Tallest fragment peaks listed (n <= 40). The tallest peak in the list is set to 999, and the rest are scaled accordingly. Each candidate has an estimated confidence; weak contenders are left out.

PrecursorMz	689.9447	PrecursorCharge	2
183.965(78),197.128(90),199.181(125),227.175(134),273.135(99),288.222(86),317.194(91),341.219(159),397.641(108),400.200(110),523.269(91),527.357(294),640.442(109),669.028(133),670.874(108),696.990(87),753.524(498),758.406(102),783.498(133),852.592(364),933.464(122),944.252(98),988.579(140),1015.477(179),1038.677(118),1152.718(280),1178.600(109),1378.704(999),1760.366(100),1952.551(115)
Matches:
1) LLNWVLLPLLGK: 99%
Formula: C69H115N15O14
Calculated mass: 1377.8748 Da
Precursor error: +0.0 ppm
Share of listed intensity explained: 42%
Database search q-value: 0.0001
Protein match: Mitochondrial import protein 2 (MIM2, Q3E798)
Taxon: Saccharomyces cerevisiae
Explained peaks:
| m/z | ion |
|---|---|
| 527.357 | y5 |
| 640.442 | y6 |
| 753.524 | y7 |
| 852.592 | y8 |
| 1038.677 | y9 |
| 1152.718 | y10 |
| 227.175 | b2 |
| 341.219 | b3 |
| 199.181 | a2 |
| 400.200 | internal NWV |

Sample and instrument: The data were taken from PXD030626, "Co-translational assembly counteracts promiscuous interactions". Origin (species): Saccharomyces cerevisiae. Enzyme used for proteolysis: trypsin. What were the spectra measured on? Orbitrap Fusion Lumos. Processing: isotope clusters collapsed and converted to charge 1; other peaks left as measured.